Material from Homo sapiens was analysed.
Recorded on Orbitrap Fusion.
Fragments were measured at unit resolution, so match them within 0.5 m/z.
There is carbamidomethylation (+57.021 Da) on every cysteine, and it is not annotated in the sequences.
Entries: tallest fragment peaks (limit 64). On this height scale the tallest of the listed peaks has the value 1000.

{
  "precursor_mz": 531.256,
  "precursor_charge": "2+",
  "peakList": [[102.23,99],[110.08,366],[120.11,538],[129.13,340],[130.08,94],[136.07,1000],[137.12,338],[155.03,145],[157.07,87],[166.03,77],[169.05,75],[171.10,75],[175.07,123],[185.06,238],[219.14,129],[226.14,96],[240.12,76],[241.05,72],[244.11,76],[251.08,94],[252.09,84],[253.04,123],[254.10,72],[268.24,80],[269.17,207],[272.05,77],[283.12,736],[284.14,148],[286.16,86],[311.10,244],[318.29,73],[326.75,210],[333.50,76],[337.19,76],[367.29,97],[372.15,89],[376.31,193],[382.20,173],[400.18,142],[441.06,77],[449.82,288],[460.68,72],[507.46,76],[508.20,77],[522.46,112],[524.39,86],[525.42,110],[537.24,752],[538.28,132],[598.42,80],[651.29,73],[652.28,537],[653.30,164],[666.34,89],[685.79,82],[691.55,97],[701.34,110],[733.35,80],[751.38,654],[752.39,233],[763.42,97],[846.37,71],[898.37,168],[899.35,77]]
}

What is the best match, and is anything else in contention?
YFVDHNTR[Label:13C(6)15N(4)] (prob. 99%)

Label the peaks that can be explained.
| m/z | ion |
|---|---|
| 537.24 | y4 |
| 283.12 | a2 |
| 751.38 | y6 |
| 120.11 | immonium F |
| 652.28 | y5 |
| 110.08 | immonium H |
| 449.82 | y7^2 |
| 311.10 | b2 |
| 185.06 | y1 |
| 752.39 | y6 M+1 |
| 326.75 | y5^2 |
| 269.17 | y4^2 or y2-17 |
| 376.31 | y6^2 |
| 382.20 | a3 or y3-18 |
| 898.37 | y7 |
| 653.30 | y5 M+1 |
| 400.18 | y3 |
| 538.28 | y4 M+1 |
| 522.46 | precursor-18^2 |
| 286.16 | y2 |
| 733.35 | y6-18 |
| 268.24 | y2-18 |
| 508.20 | b4-17 |
| 899.35 | y7 M+1 |

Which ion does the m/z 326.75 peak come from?
mz=326.75; ion=y5^2; description=the last 5 residues (DHNTR), charge 2+